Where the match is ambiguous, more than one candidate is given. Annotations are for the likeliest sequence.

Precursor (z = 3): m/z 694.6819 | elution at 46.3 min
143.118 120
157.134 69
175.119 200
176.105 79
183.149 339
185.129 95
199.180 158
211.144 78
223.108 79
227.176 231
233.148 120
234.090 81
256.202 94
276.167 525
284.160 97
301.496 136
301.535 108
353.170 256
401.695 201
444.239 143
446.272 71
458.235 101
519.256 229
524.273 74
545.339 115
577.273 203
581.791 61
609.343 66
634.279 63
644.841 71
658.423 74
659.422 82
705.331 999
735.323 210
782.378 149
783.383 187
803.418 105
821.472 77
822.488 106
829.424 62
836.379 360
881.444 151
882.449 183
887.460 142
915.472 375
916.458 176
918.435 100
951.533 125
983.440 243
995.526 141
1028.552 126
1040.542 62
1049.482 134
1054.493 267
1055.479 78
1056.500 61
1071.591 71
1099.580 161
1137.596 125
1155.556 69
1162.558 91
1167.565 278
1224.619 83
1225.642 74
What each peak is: y1 at 175.119, y2 at 276.167, y4 at 519.256, y5 at 634.279, y6 at 735.323, y7 at 836.379, y8 at 983.440, y9 at 1054.493, y10 at 1167.565, b4 at 577.273, b5 at 705.331, b5^2 at 353.170, b6^2 at 401.695, b7 at 915.472, b7^2 at 458.235, b8 at 1028.552, b9 at 1099.580, a9 at 1071.591, internal-LA-CO at 157.134, internal-PI-CO at 183.149, internal-LA at 185.129, internal-IL-CO at 199.180, internal-PI at 211.144, internal-IL at 227.176
Top hit: [Carbamidomethyl]-YRAEQPILAFTTDQDTR
Estimated confidence: 60%
Competing matches: YRAE[Carbamidomethyl]QPILAFTTDQDTR 5%
Localization is not certain.
Observed mass: 2081.024 Da

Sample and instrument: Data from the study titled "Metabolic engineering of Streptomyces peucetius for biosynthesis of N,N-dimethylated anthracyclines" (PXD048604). Species sampled: Streptomyces peucetius subsp. caesius. The proteins underwent trypsin digestion. Run on Q Exactive HF, fragmented with HCD.